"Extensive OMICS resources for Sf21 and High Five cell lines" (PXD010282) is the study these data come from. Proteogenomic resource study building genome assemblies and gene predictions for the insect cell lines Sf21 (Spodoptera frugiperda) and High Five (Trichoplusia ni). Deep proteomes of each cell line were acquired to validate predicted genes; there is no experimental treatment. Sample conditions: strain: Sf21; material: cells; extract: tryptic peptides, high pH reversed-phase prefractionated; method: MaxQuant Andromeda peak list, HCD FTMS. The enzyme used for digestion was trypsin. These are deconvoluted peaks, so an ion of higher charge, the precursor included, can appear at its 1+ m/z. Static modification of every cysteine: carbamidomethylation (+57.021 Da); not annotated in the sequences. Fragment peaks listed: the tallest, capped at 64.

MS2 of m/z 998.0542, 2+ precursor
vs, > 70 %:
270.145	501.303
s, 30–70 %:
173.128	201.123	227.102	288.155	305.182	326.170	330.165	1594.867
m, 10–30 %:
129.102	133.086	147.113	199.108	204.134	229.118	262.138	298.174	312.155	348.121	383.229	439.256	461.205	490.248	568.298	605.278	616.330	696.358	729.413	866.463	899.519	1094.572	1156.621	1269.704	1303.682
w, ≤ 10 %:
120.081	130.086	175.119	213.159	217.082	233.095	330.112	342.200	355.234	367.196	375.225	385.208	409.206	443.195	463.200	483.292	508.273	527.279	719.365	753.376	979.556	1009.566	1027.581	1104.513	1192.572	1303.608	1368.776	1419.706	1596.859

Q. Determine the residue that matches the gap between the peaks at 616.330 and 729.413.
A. The two peaks differ by 113.083; this matches leucine or isoleucine (L/I), residue mass 113.084.

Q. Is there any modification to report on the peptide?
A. No, nothing to report.

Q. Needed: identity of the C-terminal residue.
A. Lysine [K].

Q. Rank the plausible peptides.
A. SLSIPEVLEQGLLDPVTGK (0.99)

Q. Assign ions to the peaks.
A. 129.102 = y1-H2O, 130.086 = y1-NH3, 147.113 = y1, 173.128 = a2, 199.108 = int PE-CO, 201.123 = b2, 204.134 = y2, 213.159 = int VL, 227.102 = int PE, 229.118 = int EV, 270.145 = b3-H2O, 288.155 = b3, 298.174 = int SIP, 305.182 = y3, 312.155 = int DPV, 326.170 = int PEV, 342.200 = int EVL, 383.229 = b4-H2O, 439.256 = int IPEV, 483.292 = y5-H2O, 501.303 = y5, 568.298 = int PEVLE, 616.330 = y6, 696.358 = int PEVLEQ, 729.413 = y7, 899.519 = y9, 1009.566 = y10-H2O, 1027.581 = y10, 1156.621 = y11, 1269.704 = y12, 1368.776 = y13, 1594.867 = y15

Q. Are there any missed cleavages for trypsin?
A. Zero.

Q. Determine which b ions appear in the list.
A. b2 and b3.

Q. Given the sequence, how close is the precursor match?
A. The calculated m/z equals 998.0541; accordingly, the error equals +0.1 ppm.

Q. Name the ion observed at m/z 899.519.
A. You are looking at y9 at m/z 899.519, which corresponds to the last 9 residues (GLLDPVTGK), charge 1+.